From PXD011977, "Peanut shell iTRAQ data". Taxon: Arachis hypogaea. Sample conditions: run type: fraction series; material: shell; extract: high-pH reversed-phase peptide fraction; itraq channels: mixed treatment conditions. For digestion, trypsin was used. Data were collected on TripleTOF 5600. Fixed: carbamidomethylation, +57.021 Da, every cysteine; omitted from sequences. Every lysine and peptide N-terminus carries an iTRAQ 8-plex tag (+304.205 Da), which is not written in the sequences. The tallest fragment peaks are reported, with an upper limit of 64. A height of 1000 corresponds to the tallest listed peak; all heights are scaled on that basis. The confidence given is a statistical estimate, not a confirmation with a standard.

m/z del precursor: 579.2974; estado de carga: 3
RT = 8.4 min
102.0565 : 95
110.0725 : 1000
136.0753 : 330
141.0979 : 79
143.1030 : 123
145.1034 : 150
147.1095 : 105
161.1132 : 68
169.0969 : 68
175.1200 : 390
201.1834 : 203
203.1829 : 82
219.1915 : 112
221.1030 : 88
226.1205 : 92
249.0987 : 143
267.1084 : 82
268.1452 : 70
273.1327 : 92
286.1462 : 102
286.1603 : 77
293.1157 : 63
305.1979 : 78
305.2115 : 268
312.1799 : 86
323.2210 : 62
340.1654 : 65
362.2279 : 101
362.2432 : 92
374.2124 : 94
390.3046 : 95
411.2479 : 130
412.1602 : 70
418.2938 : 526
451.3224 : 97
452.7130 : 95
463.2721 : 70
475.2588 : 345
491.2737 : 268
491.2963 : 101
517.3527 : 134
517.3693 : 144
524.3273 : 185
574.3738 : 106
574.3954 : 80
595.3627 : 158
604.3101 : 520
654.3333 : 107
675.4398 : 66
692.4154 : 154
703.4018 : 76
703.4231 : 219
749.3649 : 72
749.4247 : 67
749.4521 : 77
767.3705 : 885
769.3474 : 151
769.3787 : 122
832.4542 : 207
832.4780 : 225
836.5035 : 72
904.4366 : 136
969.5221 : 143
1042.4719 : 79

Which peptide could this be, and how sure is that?
IVGEEHYETAQR
Estimated confidence: 99%

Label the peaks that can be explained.
y1	175.1200
y3	374.2124
y4	475.2588
y5	604.3101
y6	767.3705
y7	904.4366
y7^2+	452.7130
b1	418.2938
b2	517.3693
b3	574.3954
b4	703.4231
b5	832.4780
b6	969.5221
y2-NH3	286.1462
y6-H2O	749.3649
a1	390.3046
a4	675.4398
internal EH-H2O	249.0987
internal EH	267.1084
internal YE	293.1157
immonium E	102.0565
immonium H	110.0725
immonium Y	136.0753
cleaved tag	305.2115

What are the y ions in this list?
y1, y3, y4, y5, y6 and y7.

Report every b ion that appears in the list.
b1, b2, b3, b4, b5 and b6.

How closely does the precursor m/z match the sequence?
The mass error is -8.1 ppm, as the calculated m/z is 579.3021.

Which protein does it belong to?
ATP synthase subunit beta, plastid (Ahy_B02g059665, A0A445AGZ1), residues 373 to 384 (not unique: other genes encoding it, 8).